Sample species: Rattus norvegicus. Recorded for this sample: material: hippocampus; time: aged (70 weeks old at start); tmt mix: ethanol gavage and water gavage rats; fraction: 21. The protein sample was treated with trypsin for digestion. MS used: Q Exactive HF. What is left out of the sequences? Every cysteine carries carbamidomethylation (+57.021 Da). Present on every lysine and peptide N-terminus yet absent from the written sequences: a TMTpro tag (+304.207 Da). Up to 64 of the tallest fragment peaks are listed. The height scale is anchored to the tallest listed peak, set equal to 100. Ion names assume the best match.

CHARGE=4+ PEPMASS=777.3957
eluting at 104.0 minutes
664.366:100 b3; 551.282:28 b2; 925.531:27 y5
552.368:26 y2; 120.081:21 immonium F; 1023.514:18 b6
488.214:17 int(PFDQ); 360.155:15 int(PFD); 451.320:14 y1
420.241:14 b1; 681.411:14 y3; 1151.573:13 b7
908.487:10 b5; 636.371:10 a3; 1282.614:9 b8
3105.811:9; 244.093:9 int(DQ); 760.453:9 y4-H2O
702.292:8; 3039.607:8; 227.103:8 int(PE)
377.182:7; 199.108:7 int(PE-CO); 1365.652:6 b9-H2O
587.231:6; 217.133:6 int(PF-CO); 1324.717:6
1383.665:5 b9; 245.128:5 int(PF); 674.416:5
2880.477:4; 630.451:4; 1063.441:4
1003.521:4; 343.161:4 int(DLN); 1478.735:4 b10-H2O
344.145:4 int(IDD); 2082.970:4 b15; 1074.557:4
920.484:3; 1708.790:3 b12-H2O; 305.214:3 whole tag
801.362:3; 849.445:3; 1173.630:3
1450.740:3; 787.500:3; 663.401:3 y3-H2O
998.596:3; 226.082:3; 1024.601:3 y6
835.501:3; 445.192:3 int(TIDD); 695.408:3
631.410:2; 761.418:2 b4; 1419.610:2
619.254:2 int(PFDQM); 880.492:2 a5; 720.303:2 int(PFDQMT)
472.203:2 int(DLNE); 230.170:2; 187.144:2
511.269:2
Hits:
1. N[+0.9840]MIPFDQMTIDDLNEVFPETK | 99%
Modified residues: deamidation on N1; Elemental formula: C126[13C]14H218N26[15N]4O44S2; Matched intensity: 80%; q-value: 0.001; Protein: ATP synthase peripheral stalk subunit d, mitochondrial (Atp5pd, P31399); Organism: Rattus norvegicus